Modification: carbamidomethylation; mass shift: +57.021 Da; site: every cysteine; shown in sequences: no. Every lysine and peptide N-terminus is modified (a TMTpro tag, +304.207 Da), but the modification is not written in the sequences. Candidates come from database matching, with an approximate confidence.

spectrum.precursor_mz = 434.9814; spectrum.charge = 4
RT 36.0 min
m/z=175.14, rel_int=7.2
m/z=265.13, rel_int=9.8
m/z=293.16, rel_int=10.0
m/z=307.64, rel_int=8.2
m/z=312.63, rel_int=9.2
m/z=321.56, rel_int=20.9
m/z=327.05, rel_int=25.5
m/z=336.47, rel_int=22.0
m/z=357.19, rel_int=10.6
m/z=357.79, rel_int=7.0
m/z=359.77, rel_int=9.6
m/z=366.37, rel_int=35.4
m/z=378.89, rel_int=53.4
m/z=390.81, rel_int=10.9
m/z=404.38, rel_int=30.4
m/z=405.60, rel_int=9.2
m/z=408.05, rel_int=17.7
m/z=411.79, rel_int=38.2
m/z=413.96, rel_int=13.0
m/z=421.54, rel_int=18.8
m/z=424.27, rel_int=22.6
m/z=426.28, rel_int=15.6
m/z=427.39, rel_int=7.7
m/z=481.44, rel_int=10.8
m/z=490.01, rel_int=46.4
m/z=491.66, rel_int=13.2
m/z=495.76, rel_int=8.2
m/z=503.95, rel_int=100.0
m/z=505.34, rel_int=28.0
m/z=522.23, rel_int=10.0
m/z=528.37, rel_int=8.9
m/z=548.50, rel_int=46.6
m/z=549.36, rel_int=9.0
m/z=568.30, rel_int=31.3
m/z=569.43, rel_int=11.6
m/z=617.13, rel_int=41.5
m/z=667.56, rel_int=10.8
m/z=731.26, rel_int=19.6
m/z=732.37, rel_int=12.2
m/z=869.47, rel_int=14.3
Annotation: 175.14 = y1 +R, 568.30 = y4 +ETY, 731.26 = y5 +Y, 366.37 = y5++, 491.66 = y7++ +IH, 548.50 = y8++ +N, 617.13 = y9++ +H, 411.79 = y9+++, 667.56 = y10++ +T, 404.38 = b1 +V, 505.34 = b2 +T, 378.89 = b4++ +HN, 869.47 = b5 +I, 503.95 = b6++ +H, 336.47 = b6+++, 390.81 = b7+++ +Y, 569.43 = y4 13C, 732.37 = y5 13C
Rank 1: VTHNIHYETYR, probability 0.99
Calculated mass: 1735.8967 Da; Error: -0.1 ppm; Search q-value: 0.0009; Protein: Neuronal-specific septin-3 (Septin3, Q9Z1S5); Organism: Mus musculus; Cleavage: one end was not made by the enzyme

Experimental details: Organism: Mus musculus. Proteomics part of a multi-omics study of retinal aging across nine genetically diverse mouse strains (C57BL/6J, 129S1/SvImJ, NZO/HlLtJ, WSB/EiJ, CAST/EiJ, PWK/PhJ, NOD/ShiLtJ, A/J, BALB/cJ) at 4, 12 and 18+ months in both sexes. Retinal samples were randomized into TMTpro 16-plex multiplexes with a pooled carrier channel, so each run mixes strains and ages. Experimental condition: material: retina; mixed conditions: nine mouse strains at 4, 12 and 18 months, both sexes, plus pooled carrier channel. The sample was digested using trypsin. Setup: Orbitrap Eclipse, CID. Fragment m/z values are accurate only to about 0.5.